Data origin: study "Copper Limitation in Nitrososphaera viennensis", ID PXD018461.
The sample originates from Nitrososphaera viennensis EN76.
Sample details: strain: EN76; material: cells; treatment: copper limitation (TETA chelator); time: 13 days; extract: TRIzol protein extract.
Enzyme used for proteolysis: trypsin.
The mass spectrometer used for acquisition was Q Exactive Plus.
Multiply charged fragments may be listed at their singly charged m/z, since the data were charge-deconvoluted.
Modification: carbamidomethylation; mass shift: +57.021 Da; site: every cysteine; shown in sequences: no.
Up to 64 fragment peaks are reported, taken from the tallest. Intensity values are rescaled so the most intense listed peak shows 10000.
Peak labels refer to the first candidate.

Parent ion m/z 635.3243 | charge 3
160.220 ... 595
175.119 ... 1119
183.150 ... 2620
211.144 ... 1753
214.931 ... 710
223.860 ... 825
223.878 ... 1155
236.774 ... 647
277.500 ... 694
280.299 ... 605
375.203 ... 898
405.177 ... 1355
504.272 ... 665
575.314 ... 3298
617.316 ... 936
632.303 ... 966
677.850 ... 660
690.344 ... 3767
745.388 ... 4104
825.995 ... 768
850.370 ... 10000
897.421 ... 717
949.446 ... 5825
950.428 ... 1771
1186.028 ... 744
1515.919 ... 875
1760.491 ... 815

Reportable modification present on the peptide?
No, none to report.

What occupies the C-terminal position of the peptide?
Arginine (R)

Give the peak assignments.
y1 +R	175.119
y4 +DTL	504.272
y5 +A	575.314
y6 +D	690.344
y7 +C	850.370
y8 +V	949.446
b3 +QEF	405.177
b5 +VQ	632.303
b6 +L	745.388
internal LP-28	183.150
internal LP	211.144
internal FVQ	375.203

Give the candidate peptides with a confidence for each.
QEFVQLPIVCDADTLR
ID confidence: confident

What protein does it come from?
Putative rhodanese sulfurtransferase (NVIE_025130, A0A060HUL3), residues 41 to 56.

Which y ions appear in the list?
y1, y4, y5, y6, y7 and y8.